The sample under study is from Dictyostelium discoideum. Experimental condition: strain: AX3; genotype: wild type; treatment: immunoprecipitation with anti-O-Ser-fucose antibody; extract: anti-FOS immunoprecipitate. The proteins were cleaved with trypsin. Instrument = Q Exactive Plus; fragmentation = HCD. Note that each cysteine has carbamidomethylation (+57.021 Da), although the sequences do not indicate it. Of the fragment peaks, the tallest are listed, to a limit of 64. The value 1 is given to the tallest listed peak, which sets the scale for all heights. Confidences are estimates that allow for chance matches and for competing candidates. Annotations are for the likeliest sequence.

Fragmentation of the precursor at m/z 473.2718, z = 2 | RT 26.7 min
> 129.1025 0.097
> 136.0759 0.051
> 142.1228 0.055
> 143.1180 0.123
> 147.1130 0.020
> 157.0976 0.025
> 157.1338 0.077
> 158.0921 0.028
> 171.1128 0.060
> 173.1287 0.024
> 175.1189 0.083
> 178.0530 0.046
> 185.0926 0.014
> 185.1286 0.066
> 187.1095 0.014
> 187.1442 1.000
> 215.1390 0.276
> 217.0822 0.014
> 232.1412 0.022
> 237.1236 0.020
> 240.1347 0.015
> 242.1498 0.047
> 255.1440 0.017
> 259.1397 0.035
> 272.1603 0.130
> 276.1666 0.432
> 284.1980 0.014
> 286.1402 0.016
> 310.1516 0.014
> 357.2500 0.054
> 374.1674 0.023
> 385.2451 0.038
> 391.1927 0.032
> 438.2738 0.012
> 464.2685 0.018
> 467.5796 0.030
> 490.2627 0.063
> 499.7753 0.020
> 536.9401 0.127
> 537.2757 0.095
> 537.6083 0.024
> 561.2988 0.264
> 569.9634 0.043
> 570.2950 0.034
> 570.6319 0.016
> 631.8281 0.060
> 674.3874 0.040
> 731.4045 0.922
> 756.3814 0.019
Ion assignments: {"175.1189": "y1", "276.1666": "y2", "391.1927": "y3", "490.2627": "y4", "561.2988": "y5", "674.3874": "y6", "731.4045": "y7", "215.1390": "b2", "272.1603": "b3", "385.2451": "b4", "158.0921": "y1-17", "259.1397": "y2-17", "374.1674": "y3-17", "237.1236": "y4-17(2+)", "438.2738": "b5-18", "187.1442": "a2", "357.2500": "a4", "464.2685": "prec-18(2+)", "143.1180": "int. IG-28", "157.1338": "int. IA-28", "171.1128": "int. IG", "185.1286": "int. IA", "217.0822": "int. DT", "242.1498": "int. GIA", "284.1980": "int. IGI", "286.1402": "int. AVD"}
Best match: TIGIAVDTR
Confidence: almost certain
Other contenders: nothing close
Chemical formula: C40H72N12O14 | Monoisotopic mass: 944.5291 Da | Bonds covered: 7 of 8 | Protein's organism: Dictyostelium discoideum | Measured neutral mass: 944.529 Da | Stretches of unproven order: T1-I2